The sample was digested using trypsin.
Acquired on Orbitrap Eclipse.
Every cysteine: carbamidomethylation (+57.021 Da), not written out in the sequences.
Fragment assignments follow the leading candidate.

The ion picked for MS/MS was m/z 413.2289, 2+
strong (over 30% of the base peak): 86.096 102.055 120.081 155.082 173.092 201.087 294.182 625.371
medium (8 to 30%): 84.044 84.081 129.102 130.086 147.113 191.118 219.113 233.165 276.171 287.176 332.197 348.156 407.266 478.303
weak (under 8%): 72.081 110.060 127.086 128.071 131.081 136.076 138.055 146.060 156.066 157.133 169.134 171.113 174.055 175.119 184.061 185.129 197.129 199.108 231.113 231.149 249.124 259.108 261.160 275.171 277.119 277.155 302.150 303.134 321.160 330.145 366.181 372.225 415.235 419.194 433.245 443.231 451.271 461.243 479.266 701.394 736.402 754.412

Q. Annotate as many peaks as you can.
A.
173.092,a2+
294.182,y2+
120.081,immonium F
625.371,y5+
102.055,immonium E
201.087,b2+
86.096,immonium L/I
147.113,y1+
129.102,y1-H2O+
219.113,int FA
478.303,y4+
407.266,y3+
332.197,int FAI
84.044,immonium E-H2O
191.118,int FA-CO
84.081,immonium K-NH3
130.086,y1-NH3+
348.156,b3+
276.171,y2-H2O+
233.165,int IF-CO
754.412,y6+
157.133,int AI-CO
330.145,b3-H2O+
185.129,int AI
736.402,y6-H2O+
261.160,int IF
249.124,int EF-CO
277.119,int EF
277.155,y2-NH3+
419.194,b4+
479.266,int FAIF
259.108,int EF-H2O
461.243,int EFAI

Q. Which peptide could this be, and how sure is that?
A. AEFAIFK
Match probability: 0.99

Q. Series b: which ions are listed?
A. b2, b3 and b4.